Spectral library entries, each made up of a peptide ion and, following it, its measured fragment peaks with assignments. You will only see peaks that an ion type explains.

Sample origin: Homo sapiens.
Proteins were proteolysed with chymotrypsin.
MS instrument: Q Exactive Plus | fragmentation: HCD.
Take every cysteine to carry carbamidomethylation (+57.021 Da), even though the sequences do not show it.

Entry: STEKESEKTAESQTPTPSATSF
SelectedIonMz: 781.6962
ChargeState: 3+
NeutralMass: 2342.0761
peaks:
  120.081: 472  # imm. F
  161.092: 148  # a2
  166.086: 875  # y1
  171.076: 239  # b2-18
  189.087: 329  # b2
  235.107: 108  # y2-18
  238.118: 223  # int PSA-18
  253.118: 1000  # y2
  256.128: 157  # int PSA
  288.119: 94  # int AES
  300.117: 92  # b3-18
  354.166: 163  # y3
  357.176: 192  # int TPSA
  537.266: 101  # b10-18^2+
  575.266: 118  # b5
  591.280: 114  # y6-18
  609.287: 481  # y6
  662.300: 88  # b6
  718.327: 129  # b13^2+
  759.847: 240  # b14-18^2+
  768.853: 420  # b14^2+
  791.337: 158  # b7
  807.388: 183  # y8
  808.376: 115  # b15-18^2+
  817.379: 113  # b15^2+
  858.897: 461  # b16-18^2+
  867.901: 732  # b16^2+
  919.432: 86  # b8
  950.938: 154  # b18-18^2+
  959.950: 130  # b18^2+
  986.458: 153  # b19-18^2+
  995.466: 206  # b19^2+
  1036.977: 199  # b20-18^2+
  1045.977: 81  # b20^2+
  1220.558: 101  # b11
  1536.697: 189  # b14
Confidence in the match: 99%